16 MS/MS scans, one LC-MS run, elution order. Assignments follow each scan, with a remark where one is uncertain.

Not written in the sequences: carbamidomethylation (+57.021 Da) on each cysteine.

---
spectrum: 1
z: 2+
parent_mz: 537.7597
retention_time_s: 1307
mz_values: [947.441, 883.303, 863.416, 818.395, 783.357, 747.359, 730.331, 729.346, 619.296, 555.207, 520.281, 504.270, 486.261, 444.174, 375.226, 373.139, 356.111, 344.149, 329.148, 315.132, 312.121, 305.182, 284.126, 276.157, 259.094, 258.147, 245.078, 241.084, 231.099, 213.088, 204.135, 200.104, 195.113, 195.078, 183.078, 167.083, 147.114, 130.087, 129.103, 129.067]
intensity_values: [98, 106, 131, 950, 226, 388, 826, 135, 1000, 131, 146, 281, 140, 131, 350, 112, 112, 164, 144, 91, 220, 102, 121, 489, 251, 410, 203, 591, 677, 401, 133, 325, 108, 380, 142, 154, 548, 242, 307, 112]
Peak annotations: 147.114 (y1); 204.135 (y2); 305.182 (y3); 520.281 (y5); 863.416 (y8); 129.103 (y1-H2O); 130.087 (y1-NH3); 195.078 (b2-NH3)
Likeliest peptide: NPDEVNTTGK (very likely, 90%)
PTMs: none; Calculated mass: 1073.4989 Da; Mass error: +5.5 ppm; Intensity explained: 17%
Another precursor seems to contribute: EEAQDEVEK, charge 2, m/z 538.74; its peaks: 259.094 (b2); 276.157 (y2); 375.226 (y3); 504.270 (y4); 619.296 (y5); 747.359 (y6); 818.395 (y7); 947.441 (y8)

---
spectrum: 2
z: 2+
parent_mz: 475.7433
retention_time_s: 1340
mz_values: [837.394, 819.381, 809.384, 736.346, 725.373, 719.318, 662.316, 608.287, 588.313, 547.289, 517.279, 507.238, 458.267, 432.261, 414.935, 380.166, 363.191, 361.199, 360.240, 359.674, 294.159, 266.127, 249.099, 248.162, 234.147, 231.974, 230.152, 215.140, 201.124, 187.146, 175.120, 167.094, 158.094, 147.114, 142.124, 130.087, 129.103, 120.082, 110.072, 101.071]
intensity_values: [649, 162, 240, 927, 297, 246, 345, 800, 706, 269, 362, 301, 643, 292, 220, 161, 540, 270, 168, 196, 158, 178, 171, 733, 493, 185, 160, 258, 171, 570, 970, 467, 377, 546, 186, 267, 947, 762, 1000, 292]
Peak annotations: 175.120 (y1); 507.238 (y4); 608.287 (y5); 736.346 (y6); 837.394 (y7); 215.140 (b2); 158.094 (y1-NH3); 719.318 (y6-NH3); 359.674 (y6-H2O 2+); 819.381 (y7-H2O); 187.146 (a2); 101.071 (immonium Q)
Likeliest peptide: ITQTSNMR (near certain, 99%)
PTMs: none; Calculated mass: 949.4651 Da; Mass error: +7.3 ppm; Intensity explained: 34%; Source protein: Uncharacterized protein (A0A8R1WPT2); Position in protein: 356-363

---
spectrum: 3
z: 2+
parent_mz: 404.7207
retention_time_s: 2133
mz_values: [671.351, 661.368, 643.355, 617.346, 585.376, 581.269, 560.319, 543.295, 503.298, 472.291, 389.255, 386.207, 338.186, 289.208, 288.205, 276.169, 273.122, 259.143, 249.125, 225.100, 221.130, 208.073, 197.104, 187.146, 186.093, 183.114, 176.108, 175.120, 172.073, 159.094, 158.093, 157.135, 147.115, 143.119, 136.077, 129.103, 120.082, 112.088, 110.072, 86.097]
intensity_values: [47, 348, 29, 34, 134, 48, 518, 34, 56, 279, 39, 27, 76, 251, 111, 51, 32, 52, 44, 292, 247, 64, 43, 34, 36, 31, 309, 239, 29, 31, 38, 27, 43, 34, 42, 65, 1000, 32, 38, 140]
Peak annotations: 175.120 (y1); 276.169 (y2); 389.255 (y3); 503.298 (y4); 560.319 (y5); 661.368 (y6); 249.125 (b2); 158.093 (y1-NH3); 259.143 (y2-NH3); 543.295 (y5-NH3); 643.355 (y6-H2O); 221.130 (a2); 172.073 (internal-GN); 273.122 (internal-TGN); 386.207 (internal-TGNI); 86.097 (immonium L/I); 112.088 (immonium R-NH3); 120.082 (immonium F)
Likeliest peptide: FTGNITR (near certain, 99%)
PTMs: none; Calculated mass: 807.4239 Da; Mass error: +3.6 ppm; Intensity explained: 59%; Source protein: Aspartate--tRNA ligase, cytoplasmic (A0A8R2M3E1); Position in protein: 135-141

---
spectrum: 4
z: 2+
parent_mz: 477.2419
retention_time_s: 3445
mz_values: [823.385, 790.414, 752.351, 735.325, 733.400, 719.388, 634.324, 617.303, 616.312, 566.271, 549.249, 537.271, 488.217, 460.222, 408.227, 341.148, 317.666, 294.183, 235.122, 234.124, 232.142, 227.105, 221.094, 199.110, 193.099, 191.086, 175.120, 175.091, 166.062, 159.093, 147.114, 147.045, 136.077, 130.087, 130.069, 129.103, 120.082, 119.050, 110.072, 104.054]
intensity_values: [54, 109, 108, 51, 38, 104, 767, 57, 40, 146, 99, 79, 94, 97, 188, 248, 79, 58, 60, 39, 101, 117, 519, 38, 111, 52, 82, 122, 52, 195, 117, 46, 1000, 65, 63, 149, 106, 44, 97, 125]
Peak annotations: 147.114 (y1); 294.183 (y2); 408.227 (y3); 537.271 (y4); 634.324 (y5); 317.666 (y5 2+); 733.400 (y6); 790.414 (y7); 221.094 (b2); 129.103 (y1-H2O); 130.087 (y1-NH3); 616.312 (y5-H2O); 617.303 (y5-NH3); 193.099 (a2); 199.110 (internal-PE-CO); 227.105 (internal-PE); 341.148 (internal-PEN); 488.217 (internal-PENF); 120.082 (immonium F); 136.077 (immonium Y)
Likeliest peptide: YGVPENFK (near certain, 99%)
PTMs: none; Calculated mass: 952.4654 Da; Mass error: +4.0 ppm; Intensity explained: 70%; Source protein: Carboxylesterase type B domain-containing protein (A0A8R2ALI7); Position in protein: 50-57

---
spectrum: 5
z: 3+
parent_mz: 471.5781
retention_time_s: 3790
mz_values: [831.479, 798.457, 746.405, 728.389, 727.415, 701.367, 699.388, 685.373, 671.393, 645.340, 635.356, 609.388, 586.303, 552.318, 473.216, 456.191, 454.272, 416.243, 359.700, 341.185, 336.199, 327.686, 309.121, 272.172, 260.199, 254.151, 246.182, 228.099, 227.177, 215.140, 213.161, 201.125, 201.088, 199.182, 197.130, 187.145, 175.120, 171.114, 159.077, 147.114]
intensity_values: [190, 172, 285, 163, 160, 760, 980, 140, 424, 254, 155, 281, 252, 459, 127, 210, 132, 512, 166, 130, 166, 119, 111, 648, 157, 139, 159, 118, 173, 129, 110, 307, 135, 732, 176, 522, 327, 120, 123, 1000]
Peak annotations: 175.120 (y1); 609.388 (y5); 171.114 (b2)
Likeliest peptide: AVSDYMHHALLR (very likely, 90%)
PTMs: none; Calculated mass: 1411.7031 Da; Mass error: +6.7 ppm; Intensity explained: 6%

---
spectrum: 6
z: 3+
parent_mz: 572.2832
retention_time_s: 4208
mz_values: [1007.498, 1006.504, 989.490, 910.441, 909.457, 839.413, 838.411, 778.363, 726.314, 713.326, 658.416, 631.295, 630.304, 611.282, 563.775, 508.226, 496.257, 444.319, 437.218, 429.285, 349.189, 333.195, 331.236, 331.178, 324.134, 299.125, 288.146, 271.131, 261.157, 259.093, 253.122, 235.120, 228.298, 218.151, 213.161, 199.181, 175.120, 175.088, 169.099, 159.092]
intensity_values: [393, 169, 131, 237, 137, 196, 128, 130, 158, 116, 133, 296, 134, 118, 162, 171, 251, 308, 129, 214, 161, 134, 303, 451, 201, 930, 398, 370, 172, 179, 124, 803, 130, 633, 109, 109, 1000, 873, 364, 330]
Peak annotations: 218.151 (y2); 331.236 (y3); 444.319 (y4); 658.416 (y6); 437.218 (b4); 713.326 (b6); 631.295 (y11-NH3 2+)
Likeliest peptide: LGEHFENDDDVIIAK (very likely, 90%)
PTMs: none; Calculated mass: 1713.8210 Da; Mass error: +4.0 ppm; Intensity explained: 17%

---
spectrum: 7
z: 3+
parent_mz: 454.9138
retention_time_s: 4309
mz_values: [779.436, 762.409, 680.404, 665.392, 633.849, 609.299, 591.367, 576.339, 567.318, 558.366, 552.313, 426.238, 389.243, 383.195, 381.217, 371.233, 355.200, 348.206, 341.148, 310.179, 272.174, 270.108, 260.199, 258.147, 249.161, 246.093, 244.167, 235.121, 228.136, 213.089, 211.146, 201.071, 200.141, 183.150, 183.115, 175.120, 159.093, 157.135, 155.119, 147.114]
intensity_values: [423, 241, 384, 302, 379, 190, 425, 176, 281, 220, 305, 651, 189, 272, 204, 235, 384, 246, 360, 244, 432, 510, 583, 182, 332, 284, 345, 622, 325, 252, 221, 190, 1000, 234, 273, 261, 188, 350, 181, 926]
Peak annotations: 147.114 (y1); 244.167 (y2); 591.367 (y5); 159.093 (immonium W)
Likeliest peptide: QWLDTQPHLPK (very likely, 90%)
PTMs: none; Calculated mass: 1361.7092 Da; Mass error: +7.6 ppm; Intensity explained: 14%

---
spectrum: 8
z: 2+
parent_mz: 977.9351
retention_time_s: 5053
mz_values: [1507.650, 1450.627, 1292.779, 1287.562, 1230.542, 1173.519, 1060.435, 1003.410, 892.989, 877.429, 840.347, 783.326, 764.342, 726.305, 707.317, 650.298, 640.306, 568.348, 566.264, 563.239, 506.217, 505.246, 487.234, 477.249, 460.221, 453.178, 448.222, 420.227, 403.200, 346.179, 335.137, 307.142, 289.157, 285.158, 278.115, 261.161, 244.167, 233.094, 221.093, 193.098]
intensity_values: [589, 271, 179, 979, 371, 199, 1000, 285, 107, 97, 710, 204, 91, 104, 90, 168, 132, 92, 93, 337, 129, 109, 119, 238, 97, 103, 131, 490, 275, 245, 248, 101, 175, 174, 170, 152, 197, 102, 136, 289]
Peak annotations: 506.217 (y5); 563.239 (y6); 726.305 (y7); 783.326 (y8); 840.347 (y9); 1003.410 (y10); 1060.435 (y11); 1173.519 (y12); 1230.542 (y13); 1287.562 (y14); 1450.627 (y15); 1507.650 (y16); 221.093 (b2); 278.115 (b3); 335.137 (b4); 448.222 (b5); 505.246 (b6); 487.234 (b6-H2O); 650.298 (b7-H2O); 707.317 (b8-H2O); 764.342 (b9-H2O); 877.429 (b10-H2O); 193.098 (a2); 307.142 (a4); 420.227 (a5); 477.249 (a6); 285.158 (internal-GGLG)
Likeliest peptide: GYGGLGYGGLGYGGYGGGCGR (near certain, 99%)
PTMs: only the fixed ones; Calculated mass: 1953.8428 Da; Mass error: +6.6 ppm; Intensity explained: 80%

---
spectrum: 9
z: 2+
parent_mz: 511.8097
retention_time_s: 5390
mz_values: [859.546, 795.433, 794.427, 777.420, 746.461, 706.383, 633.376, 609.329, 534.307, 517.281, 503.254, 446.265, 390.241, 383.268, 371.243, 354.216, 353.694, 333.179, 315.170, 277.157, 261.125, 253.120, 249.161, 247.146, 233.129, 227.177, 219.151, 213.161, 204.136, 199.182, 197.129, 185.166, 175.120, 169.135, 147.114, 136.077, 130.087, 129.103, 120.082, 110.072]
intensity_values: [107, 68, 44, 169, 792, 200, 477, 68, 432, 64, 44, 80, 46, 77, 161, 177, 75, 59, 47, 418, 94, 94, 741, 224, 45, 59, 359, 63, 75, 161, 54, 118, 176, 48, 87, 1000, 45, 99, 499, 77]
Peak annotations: 175.120 (y1); 371.243 (y3); 534.307 (y4); 633.376 (y5); 746.461 (y6); 859.546 (y7); 277.157 (b2); 390.241 (b3); 354.216 (y3-NH3); 517.281 (y4-NH3); 249.161 (a2); 169.135 (internal-PV-CO); 185.166 (internal-LV-CO); 197.129 (internal-PV); 199.182 (internal-LL-CO); 213.161 (internal-LV); 227.177 (internal-LL); 233.129 (internal-YP-CO); 261.125 (internal-YP); 136.077 (immonium Y)
Likeliest peptide: YLLVYPVR (near certain, 99%)
PTMs: none; Calculated mass: 1021.5961 Da; Mass error: +8.6 ppm; Intensity explained: 68%
Another precursor seems to contribute: VFAPYLEGK, charge 2, m/z 512.28; its peaks: 147.114 (y1); 204.136 (y2); 247.146 (b2); 333.179 (y3); 446.265 (y4); 609.329 (y5); 706.383 (y6); 777.420 (y7)

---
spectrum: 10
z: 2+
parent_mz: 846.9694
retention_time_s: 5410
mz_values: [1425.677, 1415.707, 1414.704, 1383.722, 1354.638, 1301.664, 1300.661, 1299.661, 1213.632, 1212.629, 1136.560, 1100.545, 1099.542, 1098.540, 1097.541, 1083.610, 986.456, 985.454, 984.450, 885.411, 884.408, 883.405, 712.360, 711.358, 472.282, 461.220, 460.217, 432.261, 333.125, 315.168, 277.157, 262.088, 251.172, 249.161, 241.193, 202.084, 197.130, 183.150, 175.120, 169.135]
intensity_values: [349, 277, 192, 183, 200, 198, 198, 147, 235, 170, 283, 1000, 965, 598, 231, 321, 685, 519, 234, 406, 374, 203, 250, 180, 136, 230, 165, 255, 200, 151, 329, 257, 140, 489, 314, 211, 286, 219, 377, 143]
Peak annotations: 1083.610 (y9); 1383.722 (y12); 197.130 (b2); 1415.707 (b13-H2O); 169.135 (a2)
Likeliest peptide: VPIGDQPIDIEQQIK (toss-up, 60%)

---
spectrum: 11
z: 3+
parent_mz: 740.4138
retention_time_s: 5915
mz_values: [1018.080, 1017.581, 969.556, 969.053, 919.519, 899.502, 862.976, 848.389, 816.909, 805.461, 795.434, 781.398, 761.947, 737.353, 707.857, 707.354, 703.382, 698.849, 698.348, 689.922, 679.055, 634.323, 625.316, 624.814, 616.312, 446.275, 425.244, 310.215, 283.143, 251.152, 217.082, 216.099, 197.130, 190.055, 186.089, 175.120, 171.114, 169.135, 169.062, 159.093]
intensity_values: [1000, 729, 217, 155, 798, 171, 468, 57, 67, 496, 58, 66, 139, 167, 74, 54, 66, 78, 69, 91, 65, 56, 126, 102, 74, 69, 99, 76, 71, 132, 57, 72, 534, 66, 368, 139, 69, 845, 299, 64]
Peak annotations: 175.120 (y1); 446.275 (y4); 703.382 (y7); 899.502 (y9); 689.922 (y13 2+); 761.947 (y15 2+); 805.461 (y16 2+); 862.976 (y17 2+); 919.519 (y18 2+); 969.053 (y19 2+); 1017.581 (y20 2+); 186.089 (b2); 283.143 (b3); 169.062 (b2-NH3); 737.353 (b8-NH3); 169.135 (internal-PV-CO); 171.114 (internal-LG); 197.130 (internal-PV); 310.215 (internal-PVL); 425.244 (internal-PVLD); 969.556 (y19 2+ isotope); 1018.080 (y20 2+ isotope)
Likeliest peptide: GQPVLDSGSPIRIPVGAETLGR (near certain, 99%)
PTMs: none; Calculated mass: 2218.2070 Da; Mass error: +5.7 ppm; Intensity explained: 84%

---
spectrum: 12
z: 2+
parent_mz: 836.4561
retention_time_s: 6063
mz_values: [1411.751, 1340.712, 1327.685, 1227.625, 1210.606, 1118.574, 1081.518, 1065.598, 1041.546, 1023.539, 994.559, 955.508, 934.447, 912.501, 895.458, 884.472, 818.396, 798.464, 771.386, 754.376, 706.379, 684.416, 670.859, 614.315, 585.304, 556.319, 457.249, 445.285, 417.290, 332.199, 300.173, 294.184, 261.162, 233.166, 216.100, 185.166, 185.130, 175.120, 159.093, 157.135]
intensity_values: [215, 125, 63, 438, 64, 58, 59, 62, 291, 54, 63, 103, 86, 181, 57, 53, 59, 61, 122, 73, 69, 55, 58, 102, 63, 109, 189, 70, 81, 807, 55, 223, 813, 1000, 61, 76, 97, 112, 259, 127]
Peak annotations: 294.184 (y2); 457.249 (y3); 556.319 (y4); 684.416 (y5); 798.464 (y6); 912.501 (y7); 1041.546 (y8); 1227.625 (y9); 614.315 (y9 2+); 1340.712 (y10); 670.859 (y10 2+); 1411.751 (y11); 706.379 (y11 2+); 261.162 (b2); 332.199 (b3); 445.285 (b4); 1023.539 (y8-H2O); 1210.606 (y9-NH3); 233.166 (a2); 417.290 (a4); 157.135 (internal-IA-CO); 185.130 (internal-IA); 300.173 (internal-LW); 159.093 (immonium W)
Likeliest peptide: FIALWENNKVYFK (near certain, 99%)
PTMs: none; Calculated mass: 1670.8821 Da; Mass error: +9.3 ppm; Intensity explained: 83%

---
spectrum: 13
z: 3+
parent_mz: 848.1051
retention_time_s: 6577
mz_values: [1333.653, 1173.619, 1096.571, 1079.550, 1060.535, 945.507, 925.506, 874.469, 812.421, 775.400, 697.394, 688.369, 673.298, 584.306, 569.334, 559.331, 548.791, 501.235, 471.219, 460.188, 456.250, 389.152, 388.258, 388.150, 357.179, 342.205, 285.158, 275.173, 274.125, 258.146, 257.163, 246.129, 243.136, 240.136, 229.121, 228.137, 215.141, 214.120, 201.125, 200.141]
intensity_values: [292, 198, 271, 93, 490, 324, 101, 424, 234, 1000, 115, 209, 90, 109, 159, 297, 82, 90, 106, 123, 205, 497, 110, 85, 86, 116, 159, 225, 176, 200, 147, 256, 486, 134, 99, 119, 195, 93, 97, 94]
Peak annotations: 275.173 (y2); 388.258 (y3); 688.369 (y6); 775.400 (y7); 874.469 (y8); 945.507 (y9); 1060.535 (y10); 1173.619 (y11); 1333.653 (y12); 243.136 (b2); 342.205 (b3); 456.250 (b4); 569.334 (b5); 697.394 (b6); 812.421 (b7); 925.506 (b8); 1096.571 (b10); 257.163 (y2-H2O); 258.146 (y2-NH3); 1079.550 (b10-NH3); 215.141 (a2); 200.141 (internal-NL-CO); 201.125 (internal-EV-CO); 214.120 (internal-VN); 228.137 (internal-NL); 229.121 (internal-EV); 246.129 (internal-IC-CO); 274.125 (internal-IC); 285.158 (internal-ING); 357.179 (internal-LQD); 388.150 (internal-SEGN); 389.152 (internal-CLD); 460.188 (internal-CLDA)
Likeliest peptide: IEVNLQDINGICLDAVSEGNIQK (near certain, 99%)
PTMs: only the fixed ones; Calculated mass: 2541.2745 Da; Mass error: +7.5 ppm; Intensity explained: 89%

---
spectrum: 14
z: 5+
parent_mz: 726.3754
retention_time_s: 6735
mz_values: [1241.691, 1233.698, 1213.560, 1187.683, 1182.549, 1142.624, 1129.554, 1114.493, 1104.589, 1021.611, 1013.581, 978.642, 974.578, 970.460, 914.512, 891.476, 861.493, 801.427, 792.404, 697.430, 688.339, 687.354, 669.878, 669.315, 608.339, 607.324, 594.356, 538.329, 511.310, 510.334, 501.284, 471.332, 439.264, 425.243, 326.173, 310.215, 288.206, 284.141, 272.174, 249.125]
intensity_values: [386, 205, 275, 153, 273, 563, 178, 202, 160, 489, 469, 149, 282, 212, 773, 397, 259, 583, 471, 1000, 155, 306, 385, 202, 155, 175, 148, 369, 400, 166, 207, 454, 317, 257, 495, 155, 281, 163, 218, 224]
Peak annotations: 471.332 (y4); 697.430 (y6); 1021.611 (y9); 511.310 (y9 2+); 1233.698 (y11); 249.125 (b2); 1114.493 (b9); 1213.560 (b10); 608.339 (y11-H2O 2+); 310.215 (internal-VLP); 326.173 (internal-EPV)
Likeliest peptide: FTYTDHYSVVVLPGFHTFPWPDPNLPEPVKK (toss-up, 60%)

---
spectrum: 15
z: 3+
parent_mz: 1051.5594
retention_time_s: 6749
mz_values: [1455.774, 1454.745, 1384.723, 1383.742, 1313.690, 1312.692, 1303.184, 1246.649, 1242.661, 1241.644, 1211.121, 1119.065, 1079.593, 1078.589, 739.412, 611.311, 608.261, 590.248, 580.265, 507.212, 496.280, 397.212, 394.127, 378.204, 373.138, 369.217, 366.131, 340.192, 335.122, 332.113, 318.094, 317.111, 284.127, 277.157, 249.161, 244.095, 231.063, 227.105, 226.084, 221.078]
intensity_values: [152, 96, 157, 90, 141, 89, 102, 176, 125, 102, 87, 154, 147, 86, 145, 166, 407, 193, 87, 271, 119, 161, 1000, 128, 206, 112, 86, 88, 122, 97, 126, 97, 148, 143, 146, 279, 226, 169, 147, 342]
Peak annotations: 1119.065 (y19 2+); 1211.121 (y21 2+); 1246.649 (y22 2+); 1303.184 (y23 2+)
Likeliest peptide: YVTALLAALHLANVTSLQQQQQADREDR (toss-up, 60%)

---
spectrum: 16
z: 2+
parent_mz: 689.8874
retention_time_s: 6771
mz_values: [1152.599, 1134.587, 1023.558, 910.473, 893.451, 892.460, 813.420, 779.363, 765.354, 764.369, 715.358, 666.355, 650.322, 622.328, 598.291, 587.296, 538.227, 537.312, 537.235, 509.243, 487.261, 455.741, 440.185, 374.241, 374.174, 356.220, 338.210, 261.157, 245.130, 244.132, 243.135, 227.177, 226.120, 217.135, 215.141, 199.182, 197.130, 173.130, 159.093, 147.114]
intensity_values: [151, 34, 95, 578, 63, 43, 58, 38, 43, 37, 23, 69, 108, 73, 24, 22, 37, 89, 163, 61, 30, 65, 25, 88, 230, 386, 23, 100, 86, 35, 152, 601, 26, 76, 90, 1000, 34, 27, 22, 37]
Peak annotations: 147.114 (y1); 261.157 (y2); 374.241 (y3); 537.312 (y4); 666.355 (y5); 813.420 (y6); 910.473 (y7); 455.741 (y7 2+); 1023.558 (y8); 1152.599 (y9); 227.177 (b2); 356.220 (b3); 244.132 (y2-NH3); 892.460 (y7-H2O); 893.451 (y7-NH3); 1134.587 (y9-H2O); 338.210 (b3-H2O); 199.182 (a2); 215.141 (internal-IE-CO); 217.135 (internal-PF-CO); 243.135 (internal-IE); 245.130 (internal-PF); 374.174 (internal-PFE); 440.185 (internal-FEY); 487.261 (internal-ELPF); 537.235 (internal-PFEY); 650.322 (internal-PFEYL); 764.369 (internal-PFEYLN)
Likeliest peptide: LIELPFEYLNK (near certain, 99%)
PTMs: none; Calculated mass: 1377.7544 Da; Mass error: +4.2 ppm; Intensity explained: 91%; Source protein: Strictosidine synthase conserved region domain-containing protein (A0A8R2APC6); Position in protein: 322-332

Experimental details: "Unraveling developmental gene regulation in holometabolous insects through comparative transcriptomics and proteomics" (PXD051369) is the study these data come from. The sample derives from Bombyx mori. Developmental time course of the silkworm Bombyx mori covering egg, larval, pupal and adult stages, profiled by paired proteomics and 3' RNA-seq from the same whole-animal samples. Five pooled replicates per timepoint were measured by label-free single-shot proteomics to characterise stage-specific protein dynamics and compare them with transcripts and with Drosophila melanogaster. Sample details: material: whole animal; time: egg, freshly laid (white); stage: egg. Digestion enzyme: trypsin. Fragmentation was carried out by HCD, with Orbitrap Exploris 480 as the instrument.